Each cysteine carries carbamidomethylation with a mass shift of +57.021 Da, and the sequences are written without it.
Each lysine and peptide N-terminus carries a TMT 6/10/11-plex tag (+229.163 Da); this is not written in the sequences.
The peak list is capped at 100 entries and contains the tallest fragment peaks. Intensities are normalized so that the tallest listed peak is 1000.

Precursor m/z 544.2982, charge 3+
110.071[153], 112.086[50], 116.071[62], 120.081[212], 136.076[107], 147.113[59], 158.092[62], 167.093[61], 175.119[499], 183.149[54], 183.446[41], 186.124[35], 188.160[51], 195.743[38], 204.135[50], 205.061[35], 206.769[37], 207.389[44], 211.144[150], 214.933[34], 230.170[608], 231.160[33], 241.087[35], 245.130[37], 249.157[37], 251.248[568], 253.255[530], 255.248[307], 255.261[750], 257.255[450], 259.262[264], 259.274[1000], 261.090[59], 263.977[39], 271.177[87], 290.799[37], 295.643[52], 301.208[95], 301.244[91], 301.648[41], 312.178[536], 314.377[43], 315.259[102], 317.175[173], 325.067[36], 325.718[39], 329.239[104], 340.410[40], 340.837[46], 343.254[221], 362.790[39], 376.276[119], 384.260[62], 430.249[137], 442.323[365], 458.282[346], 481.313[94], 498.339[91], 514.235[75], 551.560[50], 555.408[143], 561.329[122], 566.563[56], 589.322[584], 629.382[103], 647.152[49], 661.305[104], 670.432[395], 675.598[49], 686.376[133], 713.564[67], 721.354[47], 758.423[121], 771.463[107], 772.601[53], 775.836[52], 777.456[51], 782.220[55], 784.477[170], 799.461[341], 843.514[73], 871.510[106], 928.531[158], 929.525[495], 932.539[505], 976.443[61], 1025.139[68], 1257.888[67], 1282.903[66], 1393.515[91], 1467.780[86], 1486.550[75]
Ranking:
#1 IVLDNSVFSDHR | very strong
PTMs: only the fixed ones
Error: +3.1 ppm
Intensity explained: 27%
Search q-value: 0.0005
Source protein: Clathrin heavy chain (MGAL_10B026917, A0A8B6GYC9)
Location: 1017-1028
Residues the ladder does not order: S9-D10
Assigned peaks:
230.170  whole tag
312.178  y2
175.119  y1
670.432  b4
442.323  b2
343.254  b1
120.081  Imm-F
784.477  b5
110.071  Imm-H
555.408  b3
871.510  b6
661.305  y5
315.259  a1
514.235  y4
843.514  a6
158.092  y1-NH3
112.086  Imm-R-NH3

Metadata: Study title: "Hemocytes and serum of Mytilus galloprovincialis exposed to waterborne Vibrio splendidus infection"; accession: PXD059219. Sample organism: Mytilus galloprovincialis. Recorded for this sample: run type: fraction series; material: hemocytes; tmt mix: 5 control and 5 Vibrio splendidus infected pools; fraction: high pH fraction 6. Proteins were cut into peptides with trypsin. The instrument was LTQ Orbitrap Elite.